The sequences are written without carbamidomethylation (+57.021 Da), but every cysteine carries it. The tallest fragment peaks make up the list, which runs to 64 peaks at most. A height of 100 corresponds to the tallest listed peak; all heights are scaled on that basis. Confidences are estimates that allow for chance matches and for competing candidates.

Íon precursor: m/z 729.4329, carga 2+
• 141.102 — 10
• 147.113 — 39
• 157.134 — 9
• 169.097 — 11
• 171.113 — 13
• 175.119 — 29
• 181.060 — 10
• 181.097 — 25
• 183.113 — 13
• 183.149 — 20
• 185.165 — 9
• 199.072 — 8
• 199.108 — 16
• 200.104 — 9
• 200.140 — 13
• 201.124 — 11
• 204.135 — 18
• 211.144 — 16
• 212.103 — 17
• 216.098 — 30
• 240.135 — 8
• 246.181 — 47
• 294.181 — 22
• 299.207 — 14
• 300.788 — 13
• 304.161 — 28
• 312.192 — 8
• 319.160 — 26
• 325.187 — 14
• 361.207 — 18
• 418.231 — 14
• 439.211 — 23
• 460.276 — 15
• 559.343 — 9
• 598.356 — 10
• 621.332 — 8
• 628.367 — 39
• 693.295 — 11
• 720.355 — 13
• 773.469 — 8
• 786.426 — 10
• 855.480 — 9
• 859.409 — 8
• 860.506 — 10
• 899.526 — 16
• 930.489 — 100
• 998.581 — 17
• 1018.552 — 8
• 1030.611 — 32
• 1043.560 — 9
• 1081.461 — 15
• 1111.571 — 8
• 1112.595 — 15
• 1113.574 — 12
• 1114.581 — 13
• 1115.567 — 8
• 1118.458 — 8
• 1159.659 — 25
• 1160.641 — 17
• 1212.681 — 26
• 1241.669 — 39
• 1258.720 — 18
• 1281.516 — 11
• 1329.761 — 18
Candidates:
#1 KAVEGLSTLVVDVK (0.99)
Modified residues: none | Elemental formula: C65H116N16O21 | Monoisotopic mass: 1456.8501 Da | Mass error: +0.8 ppm | Share of listed intensity explained: 32% | Source protein: Thymidine phosphorylase (Tymp, Q5FVR2) | Species: Rattus norvegicus | Precursor neutral mass: 1456.851 Da | Stretches of unproven order: G5-L6
Peak annotations: 147.113 [y1], 246.181 [y2], 361.207 [y3], 460.276 [y4], 559.343 [y5], 773.469 [y7], 860.506 [y8], 1030.611 [y10], 1159.659 [y11], 1258.720 [y12], 1329.761 [y13], 200.140 [b2], 299.207 [b3], 598.356 [b6], 786.426 [b8], 899.526 [b9], 998.581 [b10], 1212.681 [b12], 183.113 [b2-NH3]

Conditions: Species of origin: Rattus norvegicus. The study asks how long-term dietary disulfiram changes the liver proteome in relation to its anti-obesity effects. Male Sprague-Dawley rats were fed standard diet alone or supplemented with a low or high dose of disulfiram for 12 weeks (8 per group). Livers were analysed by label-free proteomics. Sample details: strain: Sprague-Dawley; material: liver; treatment: none (standard diet alone); dose: 0 mg/kg body weight; medium: standard diet; time: 12 weeks. Proteolysis: trypsin. For these measurements the instrument was Q Exactive and fragmentation was done by HCD.